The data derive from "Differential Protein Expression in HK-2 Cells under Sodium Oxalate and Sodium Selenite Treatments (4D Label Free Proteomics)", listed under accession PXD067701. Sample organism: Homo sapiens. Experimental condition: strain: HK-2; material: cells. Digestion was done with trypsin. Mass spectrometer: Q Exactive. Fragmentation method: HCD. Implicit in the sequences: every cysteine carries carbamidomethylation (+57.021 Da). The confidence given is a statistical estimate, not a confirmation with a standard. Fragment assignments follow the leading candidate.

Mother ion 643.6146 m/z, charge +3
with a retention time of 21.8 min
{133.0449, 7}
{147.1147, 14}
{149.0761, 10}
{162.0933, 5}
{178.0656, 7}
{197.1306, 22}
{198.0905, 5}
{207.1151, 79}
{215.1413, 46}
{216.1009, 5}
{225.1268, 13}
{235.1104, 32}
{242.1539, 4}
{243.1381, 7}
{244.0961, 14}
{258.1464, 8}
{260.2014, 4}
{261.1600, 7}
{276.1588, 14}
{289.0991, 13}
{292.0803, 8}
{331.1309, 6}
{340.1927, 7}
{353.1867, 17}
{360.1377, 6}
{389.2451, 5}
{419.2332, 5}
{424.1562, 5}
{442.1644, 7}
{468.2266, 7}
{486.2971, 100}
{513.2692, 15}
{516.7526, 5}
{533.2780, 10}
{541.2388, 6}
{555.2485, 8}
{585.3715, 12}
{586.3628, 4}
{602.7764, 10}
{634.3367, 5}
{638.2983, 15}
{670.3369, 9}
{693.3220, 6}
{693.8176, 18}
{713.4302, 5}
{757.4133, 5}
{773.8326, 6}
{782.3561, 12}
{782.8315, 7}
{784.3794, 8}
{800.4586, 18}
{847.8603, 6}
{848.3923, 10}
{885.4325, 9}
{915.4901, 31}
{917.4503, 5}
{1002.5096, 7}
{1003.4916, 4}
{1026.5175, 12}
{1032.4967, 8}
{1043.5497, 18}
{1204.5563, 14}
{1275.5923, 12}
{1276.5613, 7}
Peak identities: 147.11 -> y_1+; 261.16 -> y_3+; 419.23 -> y_5+; 533.28 -> y_6+; 670.34 -> y_7+; 784.38 -> y_8+; 885.43 -> y_9+; 1032.50 -> y_10+; 516.75 -> y_10++; 1204.56 -> y_12+; 602.78 -> y_12++; 1275.59 -> y_13+; 638.30 -> y_13++; 782.36 -> y_15++; 847.86 -> y_16++; 235.11 -> b_2+; 693.32 -> y_14-H2O++; 693.82 -> y_14-NH3++; 773.83 -> y_15-NH3++; 207.12 -> a_2+; 198.09 -> internal-GTG-H2O; 216.10 -> internal-GTG; 244.10 -> internal-AGD; 360.14 -> internal-CQA; 133.04 -> immonium C(cam)
Top hit: SFMCQAGDFTNHNGTGGK - near certain
PTMs: only the fixed ones; Monoisotopic mass: 1927.7941 Da; Mass error: +14.4 ppm; Intensity explained: 39%; From protein: Peptidyl-prolyl cis-trans isomerase F, mitochondrial (PPIF, P30405); Position in protein: 101-118; Taxon: Homo sapiens; Cleavage: one end was not made by the enzyme